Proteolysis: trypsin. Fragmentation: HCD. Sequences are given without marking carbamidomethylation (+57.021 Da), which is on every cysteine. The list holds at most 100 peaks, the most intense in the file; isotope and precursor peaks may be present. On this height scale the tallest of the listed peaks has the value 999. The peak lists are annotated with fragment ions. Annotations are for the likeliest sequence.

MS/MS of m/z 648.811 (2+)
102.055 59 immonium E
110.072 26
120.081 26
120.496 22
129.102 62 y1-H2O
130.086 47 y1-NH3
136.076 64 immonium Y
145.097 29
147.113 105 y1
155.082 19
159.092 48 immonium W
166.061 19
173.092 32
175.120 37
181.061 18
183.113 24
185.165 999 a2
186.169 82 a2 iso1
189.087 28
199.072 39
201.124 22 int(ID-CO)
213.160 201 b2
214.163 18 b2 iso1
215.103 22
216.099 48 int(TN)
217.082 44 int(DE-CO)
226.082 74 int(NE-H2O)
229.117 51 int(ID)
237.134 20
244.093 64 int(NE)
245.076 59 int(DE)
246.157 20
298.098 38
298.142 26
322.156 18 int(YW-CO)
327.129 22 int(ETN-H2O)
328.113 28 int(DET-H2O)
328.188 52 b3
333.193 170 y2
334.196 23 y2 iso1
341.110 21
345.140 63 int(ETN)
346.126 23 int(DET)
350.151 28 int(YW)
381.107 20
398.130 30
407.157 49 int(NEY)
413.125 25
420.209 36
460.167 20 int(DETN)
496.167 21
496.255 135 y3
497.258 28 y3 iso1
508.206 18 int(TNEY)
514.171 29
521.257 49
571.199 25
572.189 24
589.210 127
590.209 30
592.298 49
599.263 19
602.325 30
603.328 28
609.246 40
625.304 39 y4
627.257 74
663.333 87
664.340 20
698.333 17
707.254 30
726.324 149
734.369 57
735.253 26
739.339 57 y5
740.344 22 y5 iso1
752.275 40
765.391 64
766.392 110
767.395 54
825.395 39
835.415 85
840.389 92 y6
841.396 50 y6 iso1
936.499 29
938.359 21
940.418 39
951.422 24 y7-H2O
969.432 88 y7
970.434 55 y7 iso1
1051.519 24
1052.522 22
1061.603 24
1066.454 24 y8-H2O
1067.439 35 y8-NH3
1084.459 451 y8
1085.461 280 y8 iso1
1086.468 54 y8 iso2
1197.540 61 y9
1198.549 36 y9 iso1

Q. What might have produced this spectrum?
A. VIDETNEYWK [firm, 99%]
Probable co-eluting peptide: CHDTLVVDTATAAATSGEK [z=3] - b2 298.098, b3 413.125, y4 420.209, b4 514.171, y5 521.257, y6 592.298, b5 627.257, y7 663.333, b6 726.324, y8 734.369, b7 825.395, y9 835.415, b8 940.418